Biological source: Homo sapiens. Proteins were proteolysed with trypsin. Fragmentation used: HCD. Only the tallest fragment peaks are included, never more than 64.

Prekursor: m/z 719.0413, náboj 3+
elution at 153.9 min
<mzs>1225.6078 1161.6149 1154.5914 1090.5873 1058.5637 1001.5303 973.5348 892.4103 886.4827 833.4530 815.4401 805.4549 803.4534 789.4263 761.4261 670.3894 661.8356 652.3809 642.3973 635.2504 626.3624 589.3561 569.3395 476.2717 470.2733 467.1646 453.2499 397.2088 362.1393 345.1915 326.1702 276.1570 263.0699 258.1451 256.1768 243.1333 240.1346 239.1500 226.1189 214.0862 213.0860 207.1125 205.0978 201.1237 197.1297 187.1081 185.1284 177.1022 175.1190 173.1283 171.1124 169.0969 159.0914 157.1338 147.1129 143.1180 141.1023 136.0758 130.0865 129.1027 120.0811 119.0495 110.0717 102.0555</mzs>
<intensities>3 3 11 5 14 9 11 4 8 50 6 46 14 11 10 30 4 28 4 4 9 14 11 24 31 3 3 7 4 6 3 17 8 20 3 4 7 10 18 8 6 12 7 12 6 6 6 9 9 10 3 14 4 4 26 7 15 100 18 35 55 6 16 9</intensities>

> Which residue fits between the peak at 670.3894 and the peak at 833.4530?
Difference 163.0636, in line with tyrosine (Y) (residue mass 163.0633).

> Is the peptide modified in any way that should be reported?
Yes - oxidation on M12.

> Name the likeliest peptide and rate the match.
1. VRVDVTYPAGFM[Oxidation]DVISIEK - 0.99

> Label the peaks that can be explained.
y1 +K at 147.1129, y2 +E at 276.1570, y4 +SI at 476.2717, y5 +I at 589.3561, y7 +DV at 803.4534, y11 at 1225.6078, y12++ +P at 661.8356, b2 +VR at 256.1768, b4 +VD at 470.2733, b5 +V at 569.3395, b6 +T at 670.3894, b7 +Y at 833.4530, b10 +PAG at 1058.5637, y1-H2O at 129.1027, y1-NH3 at 130.0865, y2-H2O at 258.1451, y8-CH4SO at 886.4827, y11-CH4SO at 1161.6149, b2-NH3 at 239.1500, b2-NH3++ at 120.0811, b4-NH3 at 453.2499, b6-H2O at 652.3809, b7-H2O at 815.4401, a6 at 642.3973, a7 at 805.4549, int PA-CO at 141.1023, int PA at 169.0969, int VT-CO at 173.1283, int GF-CO at 177.1022, int VT at 201.1237, int GF at 205.0978, int PAG at 226.1189, int IE at 243.1333, int M[Oxidation]D at 263.0699, int M[Oxidation]DV at 362.1393, int PAGFM[Oxidation]D at 635.2504, immonium E at 102.0555, immonium Y at 136.0758